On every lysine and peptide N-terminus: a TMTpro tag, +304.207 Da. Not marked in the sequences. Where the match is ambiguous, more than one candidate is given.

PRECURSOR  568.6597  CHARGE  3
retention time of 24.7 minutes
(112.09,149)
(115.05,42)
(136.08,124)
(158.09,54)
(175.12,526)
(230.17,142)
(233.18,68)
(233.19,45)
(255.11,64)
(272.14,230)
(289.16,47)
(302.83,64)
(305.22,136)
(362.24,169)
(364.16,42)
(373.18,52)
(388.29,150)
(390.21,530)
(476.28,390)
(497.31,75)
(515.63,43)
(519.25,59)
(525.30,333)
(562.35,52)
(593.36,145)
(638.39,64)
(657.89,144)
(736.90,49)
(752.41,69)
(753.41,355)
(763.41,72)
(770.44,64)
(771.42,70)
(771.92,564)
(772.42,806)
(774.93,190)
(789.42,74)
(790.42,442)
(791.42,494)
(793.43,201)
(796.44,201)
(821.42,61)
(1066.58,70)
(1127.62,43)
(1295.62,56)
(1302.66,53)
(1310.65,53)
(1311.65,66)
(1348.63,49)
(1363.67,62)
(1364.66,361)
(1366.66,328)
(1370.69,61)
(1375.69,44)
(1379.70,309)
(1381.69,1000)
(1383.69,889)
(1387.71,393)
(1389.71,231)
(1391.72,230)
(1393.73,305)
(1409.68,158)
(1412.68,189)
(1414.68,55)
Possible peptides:
1) GYLDKETNR	firm, 99%
Formula: C62[13C]14H124N16[15N]4O23; Calculated mass: 1702.9499 Da; Precursor mass error: +4.3 ppm; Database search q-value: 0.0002; From protein: Plectin (Plec, Q9QXS1); Observed mass: 1702.957 Da; Order taken from the database: none
Ion assignments:
y1 175.12
y2 289.16
y3 390.21
y4 519.25
y5^2 476.28
y6 1066.58
b1 362.24
b2 525.30
b3 638.39
b4 753.41
b5^2 593.36
b6^2 657.89
y1-17 158.09
y2-17 272.14
y3-17 373.18
a2 497.31
R-17 immonium 112.09
Y immonium 136.08
cleaved tag 305.22

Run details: The origin of the sample is Mus musculus. Tissue fractions run on short SDS gels, in-gel trypsin digestion, 18-plex TMT labeling, pooled, basic pH reverse phase fractionation, nano C18 90 min gradient, Q Exactive HF data-dependent acquisition with HCD. Sample details: material: heart tissue; fraction: 40. Proteolysis: trypsin. The spectra come from Q Exactive HF, and fragmentation was by HCD.